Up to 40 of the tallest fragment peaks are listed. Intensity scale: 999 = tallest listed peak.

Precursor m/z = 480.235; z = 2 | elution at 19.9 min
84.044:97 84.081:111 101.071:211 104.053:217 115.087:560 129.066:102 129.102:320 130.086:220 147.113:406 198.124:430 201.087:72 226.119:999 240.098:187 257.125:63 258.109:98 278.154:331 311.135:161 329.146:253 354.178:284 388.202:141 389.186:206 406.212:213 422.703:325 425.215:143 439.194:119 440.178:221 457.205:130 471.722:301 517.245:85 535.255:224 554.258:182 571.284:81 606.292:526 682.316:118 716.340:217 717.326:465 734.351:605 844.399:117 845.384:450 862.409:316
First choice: PQQAEQMK [0.99]
PTMs: none
Formula: C39H66N12O14S
Explained intensity: 89%
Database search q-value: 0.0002
Precursor neutral mass: 958.455 Da
Order taken from the database: none
What each peak is:
84.04: imm(E-H2O)
84.08: imm(K-NH3)
101.07: imm(Q)
104.05: imm(M)
129.10: y1-H2O
130.09: y1-NH3
147.11: y1
198.12: a2
201.09: int AE
226.12: b2
240.10: int EQ-H2O
257.13: int QQ
258.11: int EQ
278.15: y2
311.14: int QAE-H2O
329.15: int QAE
354.18: b3
388.20: y3-H2O
389.19: y3-NH3
406.21: y3
422.70: y7-H2O++
425.22: b4
457.21: int QQAE
471.72: parent-NH3++
517.25: y4-H2O
535.26: y4
554.26: b5
606.29: y5
682.32: b6
716.34: y6-H2O
717.33: y6-NH3
734.35: y6
844.40: y7-H2O
845.38: y7-NH3
862.41: y7

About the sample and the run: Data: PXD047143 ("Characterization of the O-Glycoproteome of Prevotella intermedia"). The sample is from Prevotella intermedia ATCC 25611 = DSM 20706. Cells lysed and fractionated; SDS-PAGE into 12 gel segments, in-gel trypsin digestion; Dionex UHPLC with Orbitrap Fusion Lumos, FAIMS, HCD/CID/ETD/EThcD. The sample: strain: ATCC 25611. The peptides result from digestion with trypsin. The instrument used was Orbitrap Fusion Lumos.